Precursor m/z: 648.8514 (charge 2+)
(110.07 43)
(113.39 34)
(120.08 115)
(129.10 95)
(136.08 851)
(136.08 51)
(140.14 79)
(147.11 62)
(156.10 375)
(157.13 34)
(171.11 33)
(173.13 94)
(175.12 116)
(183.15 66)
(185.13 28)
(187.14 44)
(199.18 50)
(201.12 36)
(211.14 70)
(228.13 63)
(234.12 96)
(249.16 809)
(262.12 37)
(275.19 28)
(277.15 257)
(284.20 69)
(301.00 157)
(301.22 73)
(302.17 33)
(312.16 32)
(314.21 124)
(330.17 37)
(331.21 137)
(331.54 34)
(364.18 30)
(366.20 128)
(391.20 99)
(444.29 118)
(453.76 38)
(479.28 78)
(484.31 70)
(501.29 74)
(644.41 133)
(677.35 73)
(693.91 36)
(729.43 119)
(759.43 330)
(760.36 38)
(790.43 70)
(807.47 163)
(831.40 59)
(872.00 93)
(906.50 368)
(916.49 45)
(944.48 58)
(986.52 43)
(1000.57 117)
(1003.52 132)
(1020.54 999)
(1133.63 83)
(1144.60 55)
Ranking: {"YLNFDK(lac)LGVR": "90%"}
Mods: lactylation on K6 | Chemical formula: C60H93N15O17 | Calculated mass: 1295.6874 Da | Order taken from the database: G8-V9
Peaks accounted for:
(110.07 43) unassigned
(113.39 34) unassigned
(120.08 115) imm. F
(129.10 95) unassigned
(136.08 851) imm. Y
(136.08 51) unassigned
(140.14 79) unassigned
(147.11 62) unassigned
(156.10 375) unassigned
(157.13 34) unassigned
(171.11 33) int(LG)
(173.13 94) unassigned
(175.12 116) y1
(183.15 66) unassigned
(185.13 28) unassigned
(187.14 44) unassigned
(199.18 50) unassigned
(201.12 36) unassigned
(211.14 70) unassigned
(228.13 63) int(LN)
(234.12 96) int(NF-28)
(249.16 809) a2
(262.12 37) int(NF)
(275.19 28) unassigned
(277.15 257) b2
(284.20 69) unassigned
(301.00 157) unassigned
(301.22 73) unassigned
(302.17 33) unassigned
(312.16 32) unassigned
(314.21 124) int(K(lac)L)
(330.17 37) unassigned
(331.21 137) y3
(331.54 34) unassigned
(364.18 30) unassigned
(366.20 128) unassigned
(391.20 99) b3
(444.29 118) y4
(453.76 38) y7^2
(479.28 78) unassigned
(484.31 70) unassigned
(501.29 74) unassigned
(644.41 133) y5
(677.35 73) unassigned
(693.91 36) unassigned
(729.43 119) unassigned
(759.43 330) y6
(760.36 38) unassigned
(790.43 70) unassigned
(807.47 163) unassigned
(831.40 59) unassigned
(872.00 93) unassigned
(906.50 368) y7
(916.49 45) unassigned
(944.48 58) unassigned
(986.52 43) unassigned
(1000.57 117) unassigned
(1003.52 132) y8-17
(1020.54 999) y8
(1133.63 83) y9
(1144.60 55) unassigned

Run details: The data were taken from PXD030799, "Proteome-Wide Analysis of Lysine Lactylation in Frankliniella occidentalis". The sample analysed here came from Frankliniella sp. BIOUG14947-G11. Recorded for this sample: material: whole insect; extract: anti-lactyllysine immunoaffinity enrichment. Enzymatic digestion was performed using trypsin. Fragmentation: HCD; instrument: Q Exactive HF.